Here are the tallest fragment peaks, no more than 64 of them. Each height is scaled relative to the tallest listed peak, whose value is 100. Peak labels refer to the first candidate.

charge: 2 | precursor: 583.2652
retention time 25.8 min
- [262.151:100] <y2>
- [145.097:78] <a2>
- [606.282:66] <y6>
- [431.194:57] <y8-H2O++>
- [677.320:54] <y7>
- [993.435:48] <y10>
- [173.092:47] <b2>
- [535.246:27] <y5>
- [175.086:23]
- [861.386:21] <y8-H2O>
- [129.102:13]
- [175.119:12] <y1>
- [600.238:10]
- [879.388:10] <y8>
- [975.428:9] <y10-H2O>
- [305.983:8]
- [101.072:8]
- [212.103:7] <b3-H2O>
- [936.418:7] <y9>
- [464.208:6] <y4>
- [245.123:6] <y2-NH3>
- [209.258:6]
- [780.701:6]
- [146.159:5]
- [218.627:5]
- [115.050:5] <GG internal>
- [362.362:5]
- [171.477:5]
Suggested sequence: TAGGW(ox)AAASDSR
P(correct): 90%
PTMs: oxidation on W5; Formula: C47H72N16O19; Calculated mass: 1164.5160 Da; Mass error: -0.1 ppm; Share of listed intensity explained: 86%; Observed mass: 1164.516 Da; Order not fixed by the main ion series: T1-A2, S9-D10

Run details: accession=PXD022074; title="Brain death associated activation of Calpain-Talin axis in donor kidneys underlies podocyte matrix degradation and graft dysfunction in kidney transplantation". The specimen is from Homo sapiens. Sample details: run type: fraction series; material: kidney cortex biopsy, pooled; fraction: gel slice 19. Protein digestion was performed with trypsin. Run on Q Exactive HF.